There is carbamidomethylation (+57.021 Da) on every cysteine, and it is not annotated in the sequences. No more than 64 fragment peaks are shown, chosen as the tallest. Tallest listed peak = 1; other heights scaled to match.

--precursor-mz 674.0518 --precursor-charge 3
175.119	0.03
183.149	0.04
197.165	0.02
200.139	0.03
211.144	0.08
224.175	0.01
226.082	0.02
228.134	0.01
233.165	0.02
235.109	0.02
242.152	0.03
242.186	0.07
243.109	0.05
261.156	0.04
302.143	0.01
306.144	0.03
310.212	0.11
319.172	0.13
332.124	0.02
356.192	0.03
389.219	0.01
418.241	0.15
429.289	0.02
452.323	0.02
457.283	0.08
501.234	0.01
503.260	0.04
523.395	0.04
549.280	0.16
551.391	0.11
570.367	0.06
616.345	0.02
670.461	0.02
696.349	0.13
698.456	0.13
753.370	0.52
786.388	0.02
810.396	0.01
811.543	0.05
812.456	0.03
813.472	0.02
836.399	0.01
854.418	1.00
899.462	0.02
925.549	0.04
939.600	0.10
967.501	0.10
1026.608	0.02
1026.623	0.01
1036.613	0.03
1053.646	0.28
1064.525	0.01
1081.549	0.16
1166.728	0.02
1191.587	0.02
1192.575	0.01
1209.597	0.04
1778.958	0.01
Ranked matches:
  KIPLVFLQNITGFMVGSR 0.99
Mods: none | Chemical formula: C94H154N24O23S | Calculated monoisotopic mass: 2019.1339 Da | Precursor error: -0.2 ppm | Bonds covered: 14 of 17 | Neutral mass: 2019.134 Da | Order taken from the database: K1-I2, P3-L4, G16-S17
Explained peaks: y(1) = 175.119; internal-IP-CO = 183.149; internal-NI-CO = 200.139; internal-IP = 211.144; b(2)-H2O = 224.175; internal-NI = 228.134; internal-LQ = 242.152; b(2) = 242.186; internal-QN = 243.109; y(3)-NH3 = 302.143; internal-TGF = 306.144; internal-PLV = 310.212; y(3) = 319.172; internal-LQN = 356.192; internal-FLQ = 389.219; y(4) = 418.241; b(4) = 452.323; internal-PLVF = 457.283; internal-FLQN = 503.260; a(5) = 523.395; y(5) = 549.280; b(5) = 551.391; internal-PLVFL = 570.367; a(6) = 670.461; y(6) = 696.349; b(6) = 698.456; y(7) = 753.370; b(7) = 811.543; y(8) = 854.418; b(8) = 939.600; y(9) = 967.501; b(9)-NH3 = 1036.613; b(9) = 1053.646; y(10)-NH3 = 1064.525; y(10) = 1081.549; b(10) = 1166.728; y(11)-H2O = 1191.587; y(11)-NH3 = 1192.575; y(11) = 1209.597; y(16) = 1778.958

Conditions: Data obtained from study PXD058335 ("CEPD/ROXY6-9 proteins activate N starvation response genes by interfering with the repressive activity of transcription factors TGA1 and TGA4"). Material from Arabidopsis thaliana was analysed. The sample: strain: Col-0; material: root; treatment: biotin 150 µM, 1 h; extract: streptavidin pull-down of biotinylated proteins. The proteins underwent trypsin digestion. Which instrument? Q Exactive HF. The software merged each recognised isotope cluster into one peak at charge 1.